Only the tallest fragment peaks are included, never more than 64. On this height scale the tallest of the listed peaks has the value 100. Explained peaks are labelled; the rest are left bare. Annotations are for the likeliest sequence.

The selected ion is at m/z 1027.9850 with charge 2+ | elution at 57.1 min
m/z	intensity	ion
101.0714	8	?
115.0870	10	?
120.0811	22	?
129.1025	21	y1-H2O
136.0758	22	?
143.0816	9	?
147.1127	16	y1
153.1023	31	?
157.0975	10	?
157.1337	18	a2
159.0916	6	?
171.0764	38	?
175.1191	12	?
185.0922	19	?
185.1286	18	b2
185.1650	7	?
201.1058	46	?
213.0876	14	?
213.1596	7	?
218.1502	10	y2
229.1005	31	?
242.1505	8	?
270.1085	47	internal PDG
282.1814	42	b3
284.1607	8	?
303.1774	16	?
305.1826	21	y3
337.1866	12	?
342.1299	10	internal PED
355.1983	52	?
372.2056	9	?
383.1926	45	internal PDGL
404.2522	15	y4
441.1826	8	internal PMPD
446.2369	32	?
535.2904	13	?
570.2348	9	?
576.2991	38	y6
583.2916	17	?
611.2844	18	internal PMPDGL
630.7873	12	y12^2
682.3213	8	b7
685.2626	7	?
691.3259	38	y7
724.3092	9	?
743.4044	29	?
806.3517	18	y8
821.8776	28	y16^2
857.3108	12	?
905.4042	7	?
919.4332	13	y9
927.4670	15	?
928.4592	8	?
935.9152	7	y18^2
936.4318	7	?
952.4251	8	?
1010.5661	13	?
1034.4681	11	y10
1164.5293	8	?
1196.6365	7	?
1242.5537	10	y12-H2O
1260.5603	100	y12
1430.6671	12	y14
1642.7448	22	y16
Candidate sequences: {"ALPMPDGLPEDIDN(deam)GDVSAK": "confident, 99%"}
Modifications: deamidation on N14 | Elemental formula: C87H139N21O34S | Monoisotopic mass: 2053.9514 Da | Precursor error: +2.0 ppm | Explained intensity: 50% | Bonds covered: 15 of 19 | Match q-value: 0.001 | Measured neutral mass: 2053.955 Da

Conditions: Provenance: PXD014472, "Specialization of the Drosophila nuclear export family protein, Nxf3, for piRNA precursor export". Source organism: Drosophila melanogaster. Proteins were subjected to digestion with trypsin. MS instrument: Q Exactive HF | fragmentation: HCD.